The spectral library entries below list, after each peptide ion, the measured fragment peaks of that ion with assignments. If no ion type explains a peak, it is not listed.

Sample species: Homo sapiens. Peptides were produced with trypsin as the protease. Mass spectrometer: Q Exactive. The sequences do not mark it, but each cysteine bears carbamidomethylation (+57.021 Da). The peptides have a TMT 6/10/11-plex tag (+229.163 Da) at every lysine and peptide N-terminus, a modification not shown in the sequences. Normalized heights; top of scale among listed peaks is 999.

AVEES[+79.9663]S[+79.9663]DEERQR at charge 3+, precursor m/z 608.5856
[112.087, 211] "immonium R-NH3"
[158.092, 130] "y1-NH3"
[175.119, 548] "y1"
[230.143, 208] "y3++"
[230.170, 999] "tag ion"
[273.212, 202] "a1"
[286.151, 123] "y2-NH3"
[294.664, 412] "y4++"
[301.207, 408] "b1"
[303.177, 191] "y2"
[350.180, 178] "y5-H2O++"
[359.185, 401] "y5++"
[400.275, 513] "b2"
[529.318, 510] "b3"
[571.292, 160] "y4-NH3"
[658.359, 178] "b4"
Match confidence: 0.99

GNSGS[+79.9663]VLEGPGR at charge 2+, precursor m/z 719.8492
[112.087, 199] "immonium R-NH3"
[155.081, 178] "int(GP)"
[158.092, 160] "y1-NH3"
[175.119, 447] "y1"
[230.170, 852] "tag ion"
[287.191, 171] "b1"
[312.166, 278] "y3-NH3"
[329.193, 175] "y3"
[369.188, 348] "y4-NH3"
[373.240, 116] "a2"
[386.214, 999] "y4"
[401.235, 146] "b2"
[488.267, 113] "b3"
[545.289, 164] "b4"
[614.308, 351] "b5-H3PO4"
[670.859, 993] "p-H3PO4++"
[713.376, 423] "b6-H3PO4"
[826.459, 280] "b7-H3PO4"
[955.504, 276] "b8-H3PO4"
[1012.520, 111] "b9-H3PO4"
Match confidence: 0.99